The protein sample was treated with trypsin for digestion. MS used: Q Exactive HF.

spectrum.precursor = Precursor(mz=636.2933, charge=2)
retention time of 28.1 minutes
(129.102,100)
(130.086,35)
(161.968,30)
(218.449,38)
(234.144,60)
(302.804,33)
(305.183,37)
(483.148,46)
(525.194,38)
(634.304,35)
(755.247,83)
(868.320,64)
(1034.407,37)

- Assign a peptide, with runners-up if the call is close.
  (ac)-TEHDDDLVASK
Conf.: high, 99%

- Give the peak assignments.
  129.10 y1-H2O, 130.09 y1-NH3, 234.14 y2, 305.18 y3, 483.15 int HDDD, 525.19 b4, 755.25 b6

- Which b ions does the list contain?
  b4 and b6.

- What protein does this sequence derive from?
  Rho GDP-dissociation inhibitor (AFUA_5G11380, Q4WVA3, Aspergillus fumigatus), residues 2 to 12 (shared; other genes: 1).

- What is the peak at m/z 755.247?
  That peak, m/z 755.247, is b6: the first 6 residues (TEHDDD), charge 1+.

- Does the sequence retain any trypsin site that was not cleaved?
  There are none.